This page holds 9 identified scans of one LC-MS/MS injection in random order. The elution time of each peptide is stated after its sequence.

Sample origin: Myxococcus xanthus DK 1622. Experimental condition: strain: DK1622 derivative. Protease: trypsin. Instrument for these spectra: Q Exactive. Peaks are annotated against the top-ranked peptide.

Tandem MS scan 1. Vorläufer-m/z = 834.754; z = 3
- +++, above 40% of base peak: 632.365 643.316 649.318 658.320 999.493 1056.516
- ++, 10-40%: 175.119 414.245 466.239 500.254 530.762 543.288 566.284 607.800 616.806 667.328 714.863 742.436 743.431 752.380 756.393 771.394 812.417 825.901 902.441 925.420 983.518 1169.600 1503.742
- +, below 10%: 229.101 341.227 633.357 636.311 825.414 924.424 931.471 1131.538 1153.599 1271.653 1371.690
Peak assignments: 175.119 -> y1; 414.245 -> y4; 543.288 -> y5; 658.320 -> y6; 771.394 -> y7; 902.441 -> y8; 999.493 -> y9; 500.254 -> y9^2; 1056.516 -> y10; 1169.600 -> y11; 1371.690 -> y13; 341.227 -> b3; 632.365 -> b6; 931.471 -> b9; 466.239 -> b9^2; 530.762 -> b10^2; 1131.538 -> b11; 566.284 -> b11^2; 616.806 -> b12^2; 667.328 -> b13^2; 1503.742 -> b15; 752.380 -> b15^2; 607.800 -> b12-H2O^2; 714.863 -> b14-H2O^2; 229.101 -> internal PM
Call: ALRPGHPSDEATTLGPMIDEPAAR
Assignment confidence: 0.99
Recorded at 47.1 min

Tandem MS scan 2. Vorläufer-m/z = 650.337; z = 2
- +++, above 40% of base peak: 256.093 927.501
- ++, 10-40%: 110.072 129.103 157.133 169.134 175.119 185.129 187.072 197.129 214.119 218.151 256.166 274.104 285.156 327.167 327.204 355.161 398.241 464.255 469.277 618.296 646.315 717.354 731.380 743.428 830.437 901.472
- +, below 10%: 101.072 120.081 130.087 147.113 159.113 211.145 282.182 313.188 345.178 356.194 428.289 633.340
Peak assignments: 175.119 -> y1; 618.296 -> y7; 731.380 -> y8; 927.501 -> y10; 464.255 -> y10^2; 187.072 -> b2; 274.104 -> b3; 256.093 -> b3-H2O; 355.161 -> b4-H2O; 169.134 -> internal VP-CO; 197.129 -> internal VP
Call: ADSVPVIGSGAGNR
Assignment confidence: 0.99
Likely co-fragmented peptide: LAAAAALAANEQGK [z=2] - 147.113 -> y1; 185.129 -> b2; 256.166 -> b3; 327.204 -> b4; 398.241 -> b5; 469.277 -> b6; 646.315 -> y6; 717.354 -> y7; 830.437 -> y8; 901.472 -> y9
Recorded at 34.7 min

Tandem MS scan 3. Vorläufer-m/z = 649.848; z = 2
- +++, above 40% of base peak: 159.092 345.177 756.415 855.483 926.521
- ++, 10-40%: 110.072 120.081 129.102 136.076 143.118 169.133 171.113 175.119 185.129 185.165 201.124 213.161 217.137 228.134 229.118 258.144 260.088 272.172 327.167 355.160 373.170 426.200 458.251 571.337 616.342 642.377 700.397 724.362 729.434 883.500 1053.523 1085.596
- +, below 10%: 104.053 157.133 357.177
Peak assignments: 175.119 -> y1; 272.172 -> y2; 458.251 -> y3; 571.337 -> y4; 642.377 -> y5; 756.415 -> y6; 855.483 -> y7; 926.521 -> y8; 260.088 -> b3; 373.170 -> b4; 355.160 -> b4-H2O; 426.200 -> b5-H2O; 345.177 -> a4; 143.118 -> internal GI-CO; 157.133 -> internal IA-CO; 171.113 -> internal GI; 185.129 -> internal IA; 357.177 -> internal DGIA; 159.092 -> Imm-W
Call: SDGIAVNAIWPR
Assignment confidence: 0.99
Recorded at 70.6 min

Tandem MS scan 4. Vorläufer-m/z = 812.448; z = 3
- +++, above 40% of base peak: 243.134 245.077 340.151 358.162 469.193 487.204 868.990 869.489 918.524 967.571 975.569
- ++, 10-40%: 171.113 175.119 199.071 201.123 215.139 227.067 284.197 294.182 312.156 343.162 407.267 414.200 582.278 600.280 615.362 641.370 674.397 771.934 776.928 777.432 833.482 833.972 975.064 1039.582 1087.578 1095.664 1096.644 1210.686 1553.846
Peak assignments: 294.182 -> y2; 407.267 -> y3; 615.362 -> y5; 967.571 -> y9; 1095.664 -> y10; 1210.686 -> y11; 776.928 -> y14^2; 868.990 -> y16^2; 918.524 -> y17^2; 975.064 -> y18^2; 1039.582 -> y19^2; 245.077 -> b2; 358.162 -> b3; 487.204 -> b4; 227.067 -> b2-H2O; 340.151 -> b3-H2O; 469.193 -> b4-H2O; 582.278 -> b5-H2O; 171.113 -> internal VA; 215.139 -> internal LE-CO; 243.134 -> internal LE; 284.197 -> internal IVA; 343.162 -> internal IND; 414.200 -> internal AIND; 777.432 -> y14^2+i; 869.489 -> y16^2+i; 975.569 -> y18^2+i
Call: EDLEIVAINDLDKPAALAHLFK
Assignment confidence: 0.99
Recorded at 102.3 min

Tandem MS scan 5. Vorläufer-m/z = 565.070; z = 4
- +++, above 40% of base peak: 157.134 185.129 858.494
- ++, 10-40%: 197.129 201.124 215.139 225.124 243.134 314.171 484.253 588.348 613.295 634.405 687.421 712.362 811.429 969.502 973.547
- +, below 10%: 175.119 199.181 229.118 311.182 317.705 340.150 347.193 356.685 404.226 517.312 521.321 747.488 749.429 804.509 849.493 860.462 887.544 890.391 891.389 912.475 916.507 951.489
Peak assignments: 347.193 -> y3; 484.253 -> y4; 613.295 -> y5; 712.362 -> y6; 356.685 -> y6^2; 811.429 -> y7; 912.475 -> y8; 969.502 -> y9; 858.494 -> y16^2; 185.129 -> b2; 314.171 -> b3; 588.348 -> b11^2; 951.489 -> y9-H2O; 849.493 -> y16-H2O^2; 157.134 -> a2; 201.124 -> internal TV; 215.139 -> internal LE-CO; 225.124 -> internal LE-H2O; 229.118 -> internal LD; 243.134 -> internal LE; 311.182 -> internal PGR; 521.321 -> internal PGRPL; 634.405 -> internal PGRPLL
Call: ALELDPGRPLLLGTVVEHAEK
Assignment confidence: 0.99
Recorded at 78.5 min

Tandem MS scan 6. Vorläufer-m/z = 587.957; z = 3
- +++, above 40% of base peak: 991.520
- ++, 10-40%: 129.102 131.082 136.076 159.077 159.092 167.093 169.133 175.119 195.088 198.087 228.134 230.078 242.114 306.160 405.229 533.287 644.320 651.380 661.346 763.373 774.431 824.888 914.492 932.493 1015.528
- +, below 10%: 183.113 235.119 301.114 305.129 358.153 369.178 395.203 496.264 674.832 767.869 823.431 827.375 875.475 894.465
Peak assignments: 175.119 -> y1; 651.380 -> y5; 823.431 -> y7; 894.465 -> y8; 991.520 -> y9; 496.264 -> y9^2; 674.832 -> y12^2; 767.869 -> y14^2; 824.888 -> y15^2; 228.134 -> b2; 301.114 -> internal NDA; 358.153 -> internal YGH; 136.076 -> Imm-Y
Call: INDAYGHPAGDYVLTR
Assignment confidence: 0.99
Recorded at 40.0 min

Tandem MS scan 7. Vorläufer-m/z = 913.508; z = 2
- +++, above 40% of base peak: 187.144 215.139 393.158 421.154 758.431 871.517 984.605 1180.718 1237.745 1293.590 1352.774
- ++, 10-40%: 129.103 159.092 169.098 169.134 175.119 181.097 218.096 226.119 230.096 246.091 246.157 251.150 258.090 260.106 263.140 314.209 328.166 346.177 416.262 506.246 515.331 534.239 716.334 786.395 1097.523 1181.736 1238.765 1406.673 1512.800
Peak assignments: 175.119 -> y1; 246.157 -> y2; 416.262 -> y4; 515.331 -> y5; 758.431 -> y7; 871.517 -> y8; 984.605 -> y9; 1180.718 -> y11; 1237.745 -> y12; 1352.774 -> y13; 1512.800 -> y14; 215.139 -> b2; 314.209 -> b3; 187.144 -> a2; 260.106 -> internal VC(cam); 159.092 -> Imm-W
Call: TLVC(cam)DGPVLLGWVGLAR
Assignment confidence: 0.99
Recorded at 109.8 min

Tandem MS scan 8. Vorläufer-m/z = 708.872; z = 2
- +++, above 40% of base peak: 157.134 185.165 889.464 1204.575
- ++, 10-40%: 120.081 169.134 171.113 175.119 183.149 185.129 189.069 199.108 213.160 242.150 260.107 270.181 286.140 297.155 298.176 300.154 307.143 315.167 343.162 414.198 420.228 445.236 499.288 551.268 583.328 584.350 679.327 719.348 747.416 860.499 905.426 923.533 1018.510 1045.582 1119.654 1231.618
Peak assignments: 175.119 -> y1; 719.348 -> y5; 905.426 -> y6; 1018.510 -> y7; 1204.575 -> y9; 213.160 -> b2; 270.181 -> b3; 185.165 -> a2; 300.154 -> internal LGE
Call: VLGELWQTWER
Assignment confidence: 0.90
Recorded at 81.6 min

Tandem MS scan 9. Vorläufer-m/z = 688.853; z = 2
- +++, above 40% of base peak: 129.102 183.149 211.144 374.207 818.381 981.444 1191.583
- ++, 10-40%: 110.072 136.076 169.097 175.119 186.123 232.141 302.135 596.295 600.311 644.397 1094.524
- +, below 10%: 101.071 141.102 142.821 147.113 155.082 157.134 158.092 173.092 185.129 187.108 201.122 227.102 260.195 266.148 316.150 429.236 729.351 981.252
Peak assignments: 175.119 -> y1; 600.311 -> y5; 818.381 -> y7; 981.444 -> y8; 1094.524 -> y9; 1191.583 -> y10; 596.295 -> y10^2; 186.123 -> b2; 158.092 -> y1-NH3; 169.097 -> b2-NH3; 266.148 -> b3-NH3; 183.149 -> internal PL-CO; 211.144 -> internal PL; 227.102 -> internal PE; 374.207 -> internal PLY; 101.071 -> Imm-Q; 136.076 -> Imm-Y
Call: GKPLYMSPEQAR
Assignment confidence: 0.99
Recorded at 25.9 min